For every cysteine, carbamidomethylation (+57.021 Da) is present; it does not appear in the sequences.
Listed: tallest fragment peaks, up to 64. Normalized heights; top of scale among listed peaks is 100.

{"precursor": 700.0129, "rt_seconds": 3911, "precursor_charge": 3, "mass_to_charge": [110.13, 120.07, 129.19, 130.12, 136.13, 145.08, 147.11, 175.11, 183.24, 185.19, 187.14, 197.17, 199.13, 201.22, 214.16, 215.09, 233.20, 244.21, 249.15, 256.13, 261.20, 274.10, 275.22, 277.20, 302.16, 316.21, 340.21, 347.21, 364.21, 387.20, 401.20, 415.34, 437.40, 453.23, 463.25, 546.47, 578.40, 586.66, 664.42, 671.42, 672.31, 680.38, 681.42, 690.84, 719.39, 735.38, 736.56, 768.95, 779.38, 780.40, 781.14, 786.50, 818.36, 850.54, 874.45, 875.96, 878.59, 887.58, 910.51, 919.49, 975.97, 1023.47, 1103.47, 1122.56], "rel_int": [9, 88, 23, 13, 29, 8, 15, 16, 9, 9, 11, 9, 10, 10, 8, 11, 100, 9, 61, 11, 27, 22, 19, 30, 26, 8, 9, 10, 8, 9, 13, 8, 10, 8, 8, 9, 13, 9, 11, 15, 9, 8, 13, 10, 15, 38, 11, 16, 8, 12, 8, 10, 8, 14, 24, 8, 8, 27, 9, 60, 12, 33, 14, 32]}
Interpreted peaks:
147.11 y1 +K
275.22 y2 +K
735.38 y6
850.54 y7 +D
546.47 y9^2 +LK
719.39 y12^2 +CAD
768.95 y13^2 +V
818.36 y14^2 +V
875.96 y15^2 +D
919.49 y16^2 +S
975.97 y17^2 +L
261.20 b2 +FL
463.25 b4 +SD
874.45 b8-18
233.20 a2
120.07 Imm-F
736.56 y6 13C
Sequence: FLSDVVCADLKDPTM[+15.9949]DKK
Assignment confidence: almost certain, 99%
Monoisotopic mass: 2097.0122 Da | Mass error: +2.2 ppm | Intensity explained: 42% | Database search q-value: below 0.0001 | From protein: Uncharacterized protein (SPN3US_0032, G5DEC5) | Location: 120-137 | Species: Salmonella phage | Stretches of unproven order: C7-D9, L10-K11, P13-D16

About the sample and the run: Organism: Salmonella phage SPN3US. Recorded for this sample: material: cells; medium: M9CA medium with glucose. Protease used: trypsin. Acquisition instrument: Orbitrap Fusion Lumos. Expect fragment mass errors of up to 0.5 m/z.